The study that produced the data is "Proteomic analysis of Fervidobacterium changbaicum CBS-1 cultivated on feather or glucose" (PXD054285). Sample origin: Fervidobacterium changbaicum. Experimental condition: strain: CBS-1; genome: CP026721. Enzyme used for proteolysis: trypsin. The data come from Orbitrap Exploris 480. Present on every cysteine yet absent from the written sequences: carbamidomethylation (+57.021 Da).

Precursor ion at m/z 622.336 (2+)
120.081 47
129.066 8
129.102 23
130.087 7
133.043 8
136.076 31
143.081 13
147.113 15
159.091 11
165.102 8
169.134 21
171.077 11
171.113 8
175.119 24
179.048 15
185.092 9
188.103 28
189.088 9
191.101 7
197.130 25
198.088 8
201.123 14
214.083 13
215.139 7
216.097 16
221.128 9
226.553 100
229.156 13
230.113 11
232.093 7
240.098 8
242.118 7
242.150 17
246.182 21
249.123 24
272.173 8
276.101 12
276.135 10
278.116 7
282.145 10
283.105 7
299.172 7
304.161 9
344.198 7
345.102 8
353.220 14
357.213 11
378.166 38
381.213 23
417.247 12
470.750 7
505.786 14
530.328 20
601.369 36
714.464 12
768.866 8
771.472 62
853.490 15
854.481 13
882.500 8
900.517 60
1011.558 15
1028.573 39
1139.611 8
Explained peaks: 175.12: y(1) +R, 304.16: y(2) +E, 417.25: y(3) +L, 530.33: y(4) +L, 601.37: y(5) +A, 771.47: y(7) +GL, 900.52: y(8) +E, 1028.57: y(9) +Q, 216.10: b(2) +NT, 882.50: y(8)-H2O, 1011.56: y(9)-NH3, 505.79: y(9)-H2O++, 198.09: b(2)-H2O, 188.10: a(2), 242.15: internal GLA
Candidate: NTQEGLALLER
Estimated confidence: 99%
Next best: none
Explained intensity: 33%
Cleavages seen: 8 of 10
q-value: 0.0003
Neutral mass: 1242.657 Da
Peptide ends: one end was not made by the enzyme